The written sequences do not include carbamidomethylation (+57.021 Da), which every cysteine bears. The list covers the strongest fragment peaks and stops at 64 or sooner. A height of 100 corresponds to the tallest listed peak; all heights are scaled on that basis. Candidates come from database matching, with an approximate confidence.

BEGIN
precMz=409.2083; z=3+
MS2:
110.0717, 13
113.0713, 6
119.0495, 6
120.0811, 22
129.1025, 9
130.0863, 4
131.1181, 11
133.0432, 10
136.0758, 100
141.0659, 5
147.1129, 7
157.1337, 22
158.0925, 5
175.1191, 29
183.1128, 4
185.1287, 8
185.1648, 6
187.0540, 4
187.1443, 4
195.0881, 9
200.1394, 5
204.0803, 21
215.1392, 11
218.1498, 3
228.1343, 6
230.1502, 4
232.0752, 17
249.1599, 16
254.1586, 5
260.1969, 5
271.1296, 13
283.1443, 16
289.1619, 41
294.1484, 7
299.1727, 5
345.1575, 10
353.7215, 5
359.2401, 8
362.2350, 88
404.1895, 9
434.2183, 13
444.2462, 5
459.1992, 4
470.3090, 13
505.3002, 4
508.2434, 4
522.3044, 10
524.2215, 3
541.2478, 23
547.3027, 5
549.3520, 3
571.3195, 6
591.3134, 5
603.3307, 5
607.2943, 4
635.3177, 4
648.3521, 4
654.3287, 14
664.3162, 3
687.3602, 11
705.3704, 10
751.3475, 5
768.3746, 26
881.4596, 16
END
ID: ICALNIHDNR
Estimated confidence: 0.98
PTMs: only the fixed ones | Formula: C50H84N18O16S | Calculated mass: 1224.6033 Da | Precursor error: -0.2 ppm | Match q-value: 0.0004 | Order taken from the database: I1-A3
Fragment annotation: 289.1619 y2 | 175.1191 y1 | 768.3746 y6 | 541.2478 y4 | 881.4596 y7 | 654.3287 y5 | 271.1296 y4++ | 110.0717 imm(H) | 133.0432 imm(C(cam)) | 345.1575 b3 | 404.1895 y3 | 751.3475 y6-NH3 | 299.1727 int. ALN | 158.0925 y1-NH3 | 459.1992 int. CALN | 524.2215 y4-NH3

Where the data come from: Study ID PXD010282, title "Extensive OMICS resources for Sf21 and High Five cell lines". Species listed for the study: Spodoptera frugiperda and Trichoplusia ni. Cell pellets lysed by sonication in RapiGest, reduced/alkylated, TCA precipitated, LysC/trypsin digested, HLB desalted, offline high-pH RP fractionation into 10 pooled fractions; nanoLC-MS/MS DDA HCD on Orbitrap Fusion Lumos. Experimental condition: strain: Sf21; material: cells; extract: tryptic peptides, high pH reversed-phase prefractionated; method: MaxQuant Andromeda peak list, HCD FTMS. Protease: trypsin. Multiply charged fragments may be listed at their singly charged m/z, since the data were charge-deconvoluted.